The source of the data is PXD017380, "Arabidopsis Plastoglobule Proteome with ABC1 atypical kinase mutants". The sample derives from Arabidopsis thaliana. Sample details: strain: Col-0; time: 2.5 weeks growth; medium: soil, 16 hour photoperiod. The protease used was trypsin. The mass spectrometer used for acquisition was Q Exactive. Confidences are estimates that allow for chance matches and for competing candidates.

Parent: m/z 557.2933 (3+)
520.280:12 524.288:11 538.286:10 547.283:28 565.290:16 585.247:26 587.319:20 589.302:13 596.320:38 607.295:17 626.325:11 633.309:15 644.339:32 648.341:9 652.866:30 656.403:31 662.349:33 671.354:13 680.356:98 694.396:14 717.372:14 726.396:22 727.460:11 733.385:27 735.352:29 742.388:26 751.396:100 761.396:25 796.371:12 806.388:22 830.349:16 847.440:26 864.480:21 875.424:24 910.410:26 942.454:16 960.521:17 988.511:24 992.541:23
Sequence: FAM[Oxidation]LGAAGAIAPEILGK plus an aluminium ion in place of three protons (+23.958 Da), site not determined
P(correct): 0.90
Measured neutral mass: 1668.858 Da
Peak annotations:
y6	680.356
y7	751.396
y8	864.480
y10	992.541
y13^2	596.320
y14^2	652.866
b6	607.295
b8	735.352
b9	806.388
y5-H2O	565.290
y6-H2O	662.349
y7-H2O	733.385
y13-H2O^2	587.319
y15-H2O^2	717.372
b8-CH4SO	671.354
b9-CH4SO	742.388